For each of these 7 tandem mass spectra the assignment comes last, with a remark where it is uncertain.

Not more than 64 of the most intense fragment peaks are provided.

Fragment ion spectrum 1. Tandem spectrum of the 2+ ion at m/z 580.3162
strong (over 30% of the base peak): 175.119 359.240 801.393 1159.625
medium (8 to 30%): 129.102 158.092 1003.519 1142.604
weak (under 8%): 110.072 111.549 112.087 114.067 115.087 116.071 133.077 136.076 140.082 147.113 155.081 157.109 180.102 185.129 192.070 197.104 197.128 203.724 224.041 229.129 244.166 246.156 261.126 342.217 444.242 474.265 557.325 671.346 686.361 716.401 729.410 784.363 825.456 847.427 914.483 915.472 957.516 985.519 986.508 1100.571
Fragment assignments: R-NH3 immonium 112.087; y1-H2O 157.109; y1-NH3 158.092; y1 175.119; internal IA 185.129; b2-NH3 197.104; y2-NH3 229.129; y2 246.156; y3-NH3 342.217; y3 359.240; b4 444.242; y4 474.265; b5 557.325; b6 686.361; y6 716.401; b7-NH3 784.363; b7 801.393; y7 847.427; b8 914.483; a9 957.516; b9 985.519; y9-NH3 986.508; y9 1003.519; p 1159.625
First choice: RGVMIEDIAR
Confidence in the match: almost certain, 99%
Alternatives: none
Backbone bonds with an ion: 8 of 9

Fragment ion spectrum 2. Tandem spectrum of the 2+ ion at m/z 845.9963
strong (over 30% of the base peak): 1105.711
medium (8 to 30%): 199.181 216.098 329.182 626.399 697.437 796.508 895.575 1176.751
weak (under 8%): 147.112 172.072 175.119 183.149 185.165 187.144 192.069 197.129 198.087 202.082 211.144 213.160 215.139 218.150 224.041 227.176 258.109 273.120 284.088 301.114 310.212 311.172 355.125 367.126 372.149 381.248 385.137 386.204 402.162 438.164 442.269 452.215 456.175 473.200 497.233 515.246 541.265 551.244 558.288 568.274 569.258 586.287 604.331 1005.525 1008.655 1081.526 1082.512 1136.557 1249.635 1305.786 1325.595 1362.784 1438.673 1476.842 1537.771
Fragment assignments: internal NG 172.072; y1 175.119; internal PI-CO 183.149; internal IV-CO 185.165; a2 187.144; b2-H2O 197.129; internal TN-H2O 198.087; internal PI 211.144; internal IV 213.160; b2 215.139; internal TN 216.098; internal GEA 258.109; internal TNG 273.120; internal NGE 301.114; internal PIV 310.212; b3-H2O 311.172; b3 329.182; internal NGEA 372.149; internal APIV 381.248; b4 386.204; internal TNGE 402.162; b5-H2O 497.233; b5 515.246; a6 558.288; b6-H2O 568.274; b6-NH3 569.258; b6 586.287; y6 626.399; y7 697.437; y8 796.508; y9 895.575; y10 1008.655; y11 1105.711; y12 1176.751; y13 1305.786; y15 1476.842
First choice: LTNGEAPIVVAPVAAIR
Confidence in the match: almost certain, 99%
Alternatives: none
Backbone bonds with an ion: 11 of 16

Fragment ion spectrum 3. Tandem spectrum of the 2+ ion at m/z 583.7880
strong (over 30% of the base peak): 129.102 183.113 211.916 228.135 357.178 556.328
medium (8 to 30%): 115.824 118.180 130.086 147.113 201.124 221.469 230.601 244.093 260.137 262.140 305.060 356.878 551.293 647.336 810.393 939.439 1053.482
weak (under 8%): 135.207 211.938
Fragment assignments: y1-H2O 129.102; y1-NH3 130.086; y1 147.113; b2 228.135; y2 262.140; b3 357.178; y5 647.336; y6 810.393; y7 939.439; y8 1053.482
First choice: INEYKEQDK
Confidence in the match: almost certain, 99%
Alternatives: none
Backbone bonds with an ion: 6 of 8

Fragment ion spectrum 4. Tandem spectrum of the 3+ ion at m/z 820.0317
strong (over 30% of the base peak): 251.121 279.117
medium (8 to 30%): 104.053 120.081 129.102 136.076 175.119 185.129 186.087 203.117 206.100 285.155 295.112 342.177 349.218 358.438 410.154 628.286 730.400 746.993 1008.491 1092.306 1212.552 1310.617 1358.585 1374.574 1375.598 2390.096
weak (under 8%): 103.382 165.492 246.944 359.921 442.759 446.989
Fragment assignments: M immonium 104.053; F immonium 120.081; Y immonium 136.076; y1 175.119; internal NA 186.087; a2 251.121; b2 279.117; internal VNA 285.155; internal GVNA 342.177; b3 410.154; y12 1374.574
First choice: MFMAYGVNAVYGTDKSESAM[Oxidation]NR
Confidence in the match: about even, 45%
Alternatives: M[Oxidation]FMAYGVNAVYGTDKSESAMNR (less likely, 5%); MFM[Oxidation]AYGVNAVYGTDKSESAMNR (less likely, 5%); another sequence or form (about even, 45%)

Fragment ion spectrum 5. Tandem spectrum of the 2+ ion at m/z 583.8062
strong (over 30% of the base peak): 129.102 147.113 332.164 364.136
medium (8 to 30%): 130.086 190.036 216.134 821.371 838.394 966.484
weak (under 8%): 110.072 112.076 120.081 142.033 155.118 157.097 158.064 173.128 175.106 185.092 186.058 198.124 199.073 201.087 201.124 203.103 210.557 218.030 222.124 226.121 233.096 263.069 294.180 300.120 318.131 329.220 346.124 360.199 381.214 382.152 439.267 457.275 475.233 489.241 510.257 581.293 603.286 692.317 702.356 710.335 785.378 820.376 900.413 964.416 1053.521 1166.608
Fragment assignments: F immonium 120.081; y1-H2O 129.102; y1-NH3 130.086; y1 147.113; a2 173.128; b2 201.124; y2 294.180; b3 329.220; y3 381.214; b4-H2O 439.267; b4 457.275; y8-NH3++ 475.233; y4 510.257; y5 581.293; y6 710.335; y7-H2O 820.376; y7-NH3 821.371; y7 838.394; y8 966.484; y9 1053.521; p 1166.608
First choice: LSKQEAESFK
Confidence in the match: almost certain, 99%
Alternatives: none
Backbone bonds with an ion: 9 of 9

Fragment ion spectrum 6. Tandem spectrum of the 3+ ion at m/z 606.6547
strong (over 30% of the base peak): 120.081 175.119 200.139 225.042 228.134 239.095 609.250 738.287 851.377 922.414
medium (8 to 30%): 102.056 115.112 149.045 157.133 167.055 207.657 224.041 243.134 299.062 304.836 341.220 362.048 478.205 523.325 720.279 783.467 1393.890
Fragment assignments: E immonium 102.056; y1 175.119; a2 200.139; b2 228.134; internal LE 243.134; b3 341.220; y3 478.205; b5-H2O 523.325; y4 609.250; y5-H2O 720.279; y5 738.287; b7 783.467; y6 851.377; y7 922.414
First choice: NLLTVLELALEMC[+71.0371]ER
Confidence in the match: highly likely, 90%
Alternatives: none

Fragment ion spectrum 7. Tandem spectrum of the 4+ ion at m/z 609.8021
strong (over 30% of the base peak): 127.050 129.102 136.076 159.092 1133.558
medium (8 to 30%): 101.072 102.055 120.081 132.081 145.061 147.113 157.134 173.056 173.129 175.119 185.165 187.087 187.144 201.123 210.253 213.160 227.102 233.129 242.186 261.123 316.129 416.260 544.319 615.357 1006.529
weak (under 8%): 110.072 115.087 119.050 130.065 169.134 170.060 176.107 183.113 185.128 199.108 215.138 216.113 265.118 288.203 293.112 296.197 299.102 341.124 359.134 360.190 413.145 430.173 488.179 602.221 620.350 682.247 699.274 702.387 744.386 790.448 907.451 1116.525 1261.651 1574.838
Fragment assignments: Q immonium 101.072; E immonium 102.055; Y immonium 136.076; a2 145.061; W immonium 159.092; b2 173.056; internal VT-CO 173.129; y1 175.119; internal VT-H2O 183.113; internal TL-CO 187.144; internal PE-CO 199.108; internal VT 201.123; internal TL 215.138; internal PE 227.102; internal PY-CO 233.129; internal LK 242.186; internal PY 261.123; internal EY-CO 265.118; y2 288.203; internal EY 293.112; internal WE 316.129; b3-H2O 341.124; b3 359.134; internal PYV 360.190; y3 416.260; internal WEN 430.173; b4 488.179; y4 544.319; b5 602.221; y5 615.357; b6-NH3 682.247; b6 699.274; y7 907.451; y9-NH3 1116.525; y9 1133.558; y10 1261.651; y13 1574.838
First choice: GDWENPYVTLKPEYEAQQIR
Confidence in the match: almost certain, 99%
Alternatives: none
Backbone bonds with an ion: 14 of 19

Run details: Sample from Bacillus subtilis subsp. subtilis str. 168. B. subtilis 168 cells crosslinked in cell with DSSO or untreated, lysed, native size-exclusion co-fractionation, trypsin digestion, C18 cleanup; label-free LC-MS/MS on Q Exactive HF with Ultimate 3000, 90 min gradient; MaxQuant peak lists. The digest was prepared with trypsin.